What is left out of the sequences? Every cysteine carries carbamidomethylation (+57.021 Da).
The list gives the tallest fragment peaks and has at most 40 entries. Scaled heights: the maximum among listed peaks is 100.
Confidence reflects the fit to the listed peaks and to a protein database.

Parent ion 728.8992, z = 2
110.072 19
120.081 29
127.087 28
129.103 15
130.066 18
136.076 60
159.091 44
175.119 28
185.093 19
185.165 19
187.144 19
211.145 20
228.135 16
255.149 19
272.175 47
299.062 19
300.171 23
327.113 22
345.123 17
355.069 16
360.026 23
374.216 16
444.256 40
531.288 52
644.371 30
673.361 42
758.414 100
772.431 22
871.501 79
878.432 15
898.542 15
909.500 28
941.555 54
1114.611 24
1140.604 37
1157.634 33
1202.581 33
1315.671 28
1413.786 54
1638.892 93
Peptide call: WLDK(carb)LNLSPTAR, probable
Modifications: carbamylation on K4
Monoisotopic mass: 1455.7834 Da
Precursor error: +0.3 ppm
Intensity explained: 42%
Bond coverage: 7 of 11
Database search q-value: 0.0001
Precursor neutral mass: 1455.784 Da
Order not shown by the fragments: W1-L2, D3-K4, P9-A11
Labelled peaks:
110.072 19 ?
120.081 29 ?
127.087 28 ?
129.103 15 ?
130.066 18 ?
136.076 60 ?
159.091 44 immonium W
175.119 28 y1+
185.093 19 internal-SP
185.165 19 ?
187.144 19 ?
211.145 20 ?
228.135 16 internal-LN
255.149 19 ?
272.175 47 a2+
299.062 19 ?
300.171 23 b2+
327.113 22 ?
345.123 17 ?
355.069 16 ?
360.026 23 ?
374.216 16 ?
444.256 40 y4+
531.288 52 y5+
644.371 30 y6+
673.361 42 ?
758.414 100 y7+
772.431 22 ?
871.501 79 y8+
878.432 15 ?
898.542 15 ?
909.500 28 ?
941.555 54 ?
1114.611 24 ?
1140.604 37 y10-NH3+
1157.634 33 y10+
1202.581 33 ?
1315.671 28 ?
1413.786 54 ?
1638.892 93 ?

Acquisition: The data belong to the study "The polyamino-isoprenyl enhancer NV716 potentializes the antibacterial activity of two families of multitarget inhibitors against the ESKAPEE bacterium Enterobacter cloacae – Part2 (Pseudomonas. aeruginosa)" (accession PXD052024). The analysed material came from Pseudomonas aeruginosa BWHPSA046. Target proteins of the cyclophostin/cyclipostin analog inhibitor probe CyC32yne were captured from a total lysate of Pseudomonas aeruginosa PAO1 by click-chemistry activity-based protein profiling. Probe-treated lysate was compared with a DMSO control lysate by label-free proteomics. The sample: strain: PAO1; material: total cell lysate; extract: streptavidin enrichment of desthiobiotin-clicked proteins. The digest was prepared with trypsin. The mass spectrometer was Q Exactive Plus. Note that fragments of known charge are reported as if singly charged.